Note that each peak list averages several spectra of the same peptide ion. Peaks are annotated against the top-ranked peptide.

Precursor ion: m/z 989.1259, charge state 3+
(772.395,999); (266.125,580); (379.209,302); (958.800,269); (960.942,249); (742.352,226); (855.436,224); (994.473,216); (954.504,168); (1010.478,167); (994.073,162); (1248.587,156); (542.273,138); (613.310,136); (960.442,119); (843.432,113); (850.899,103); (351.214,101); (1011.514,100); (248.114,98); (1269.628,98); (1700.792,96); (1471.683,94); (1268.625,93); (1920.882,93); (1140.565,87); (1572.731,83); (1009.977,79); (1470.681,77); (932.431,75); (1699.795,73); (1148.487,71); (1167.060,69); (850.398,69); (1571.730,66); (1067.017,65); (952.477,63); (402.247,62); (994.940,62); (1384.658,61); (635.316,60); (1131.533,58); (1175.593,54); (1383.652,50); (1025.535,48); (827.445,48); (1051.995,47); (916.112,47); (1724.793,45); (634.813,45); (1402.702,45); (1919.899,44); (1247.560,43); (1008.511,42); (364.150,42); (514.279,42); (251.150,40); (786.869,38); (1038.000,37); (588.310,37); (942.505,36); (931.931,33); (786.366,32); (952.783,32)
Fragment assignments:
- 248.114: b3-H2O
- 251.150: int(HI)
- 266.125: b3
- 351.214: a4
- 364.150: int(YAE)
- 379.209: b4
- 402.247: y4
- 514.279: a5
- 542.273: b5
- 588.310: y6
- 613.310: b6
- 742.352: b7
- 772.395: y8
- 827.445: a8
- 843.432: y9
- 855.436: b8
- 942.505: y10
- 954.504: b9
Candidate: GAHIYAEIVGYGATSDGADM[Carboxy]VAPSGEGAVR
P(correct): 0.90
Formula: C126H193N35O46S; Cleavages seen: 12 of 29; Protein match: 3-oxoacyl-[acyl-carrier-protein] synthase 1 (fabB, P0A953); Protein positions: 250-279; Organism: Escherichia coli; Residues the ladder does not order: G1-H3, G10-M20, P23-S24, G25-E26, G27-R30

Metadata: Sampled organism(s): Escherichia coli. Which fragmentation method? HCD.